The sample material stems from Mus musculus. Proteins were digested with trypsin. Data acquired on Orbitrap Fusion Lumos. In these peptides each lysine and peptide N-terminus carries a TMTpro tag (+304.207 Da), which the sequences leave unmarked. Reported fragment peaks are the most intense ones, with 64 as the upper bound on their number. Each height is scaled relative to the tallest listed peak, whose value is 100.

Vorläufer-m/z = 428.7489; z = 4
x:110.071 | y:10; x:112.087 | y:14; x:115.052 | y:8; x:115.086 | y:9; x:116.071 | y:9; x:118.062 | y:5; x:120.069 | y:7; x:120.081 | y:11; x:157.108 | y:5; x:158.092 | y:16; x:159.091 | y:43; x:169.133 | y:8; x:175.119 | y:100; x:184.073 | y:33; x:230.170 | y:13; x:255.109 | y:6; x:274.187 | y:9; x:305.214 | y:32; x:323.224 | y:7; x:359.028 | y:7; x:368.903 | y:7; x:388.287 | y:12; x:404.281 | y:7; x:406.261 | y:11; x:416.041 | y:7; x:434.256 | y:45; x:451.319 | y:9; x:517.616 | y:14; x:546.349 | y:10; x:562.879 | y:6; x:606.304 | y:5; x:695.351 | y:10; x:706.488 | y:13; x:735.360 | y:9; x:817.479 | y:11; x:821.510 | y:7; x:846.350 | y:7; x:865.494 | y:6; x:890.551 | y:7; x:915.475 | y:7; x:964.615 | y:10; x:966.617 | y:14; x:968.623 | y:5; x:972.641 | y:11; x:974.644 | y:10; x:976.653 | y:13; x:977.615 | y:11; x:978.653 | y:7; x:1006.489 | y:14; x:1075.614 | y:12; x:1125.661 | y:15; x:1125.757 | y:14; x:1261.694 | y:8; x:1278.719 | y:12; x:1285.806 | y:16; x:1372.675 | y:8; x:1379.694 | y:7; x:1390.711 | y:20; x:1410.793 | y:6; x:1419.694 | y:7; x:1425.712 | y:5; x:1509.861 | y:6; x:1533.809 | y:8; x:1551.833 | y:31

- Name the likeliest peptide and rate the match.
  EWDRDKVR 99%

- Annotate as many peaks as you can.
    175.119 y1 +R
  274.187 y2 +V
  706.488 y3 +K
  821.510 y4 +D
  977.615 y5 +R
  1278.719 y7 +WD
  434.256 b1 +E
  735.360 b3 +WD
  1006.489 b5 +RD
  157.108 y1-H2O
  158.092 y1-NH3
  1075.614 y6-NH3
  1261.694 y7-NH3
  406.261 a1
  112.087 Imm-R-NH3
  159.091 Imm-W
  305.214 cleaved tag

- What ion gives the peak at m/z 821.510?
  m/z 821.510: y4, the last 4 residues (DKVR), charge 1+.

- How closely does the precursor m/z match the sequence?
  By calculation the m/z is 428.7488, which means an error of +0.1 ppm.

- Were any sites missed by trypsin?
  The peptide has 2, after R4 and K6.

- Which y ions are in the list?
  y1, y2, y3, y4, y5 and y7.